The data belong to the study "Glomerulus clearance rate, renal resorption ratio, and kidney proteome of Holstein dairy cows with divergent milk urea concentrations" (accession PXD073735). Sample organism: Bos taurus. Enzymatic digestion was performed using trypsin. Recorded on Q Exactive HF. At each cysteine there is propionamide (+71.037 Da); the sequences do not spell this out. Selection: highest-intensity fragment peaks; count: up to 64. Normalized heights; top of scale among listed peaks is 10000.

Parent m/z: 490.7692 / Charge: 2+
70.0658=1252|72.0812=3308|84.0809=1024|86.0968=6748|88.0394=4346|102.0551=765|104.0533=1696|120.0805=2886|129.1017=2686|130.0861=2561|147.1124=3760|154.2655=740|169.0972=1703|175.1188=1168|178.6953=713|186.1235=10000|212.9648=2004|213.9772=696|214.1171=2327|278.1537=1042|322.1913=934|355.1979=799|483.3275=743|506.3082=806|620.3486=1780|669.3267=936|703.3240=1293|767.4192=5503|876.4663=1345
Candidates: {"NVFNALFR": "confident"}
Calculated monoisotopic mass: 979.5240 Da; Mass error: -0.1 ppm; Matched intensity: 54%; Bond coverage: 5 of 7; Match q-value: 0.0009; Species: Bos taurus; Neutral mass: 979.524 Da; Residues the ladder does not order: N1-V2, A5-L6
What each peak is: 186.12 a2, 86.10 imm. L/I, 767.42 y6, 72.08 imm. V, 120.08 imm. F, 214.12 b2, 620.35 y5, 175.12 y1, 322.19 y2, 506.31 y4